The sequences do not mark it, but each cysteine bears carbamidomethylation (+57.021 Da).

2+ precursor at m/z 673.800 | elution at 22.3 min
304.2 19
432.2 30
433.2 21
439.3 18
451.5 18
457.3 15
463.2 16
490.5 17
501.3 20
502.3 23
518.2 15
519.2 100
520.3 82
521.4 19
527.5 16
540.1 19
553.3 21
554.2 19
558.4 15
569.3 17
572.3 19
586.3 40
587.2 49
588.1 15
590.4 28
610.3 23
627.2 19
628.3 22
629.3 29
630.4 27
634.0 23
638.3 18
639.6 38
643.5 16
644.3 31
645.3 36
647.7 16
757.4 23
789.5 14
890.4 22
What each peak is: y2 +ER = 304.2, y5 +NTA = 590.4, y7 +QA = 789.5, y8 +T = 890.4, b4 = 457.3, b5 +T = 558.4, b7 +QA = 757.4, y5-H2O = 572.3, b4-H2O = 439.3, b5-H2O = 540.1
Peptide call: [+27.9949]-NNAETQANTAER
ID confidence: 40%
Next best: none of these, probability 60%

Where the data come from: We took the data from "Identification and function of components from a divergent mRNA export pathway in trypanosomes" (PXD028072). In terms of species, the sample is from Trypanosoma cruzi Dm28c. The digesting enzyme was trypsin. Instrument: LTQ Orbitrap XL ETD. Fragment tolerance: 0.5 m/z.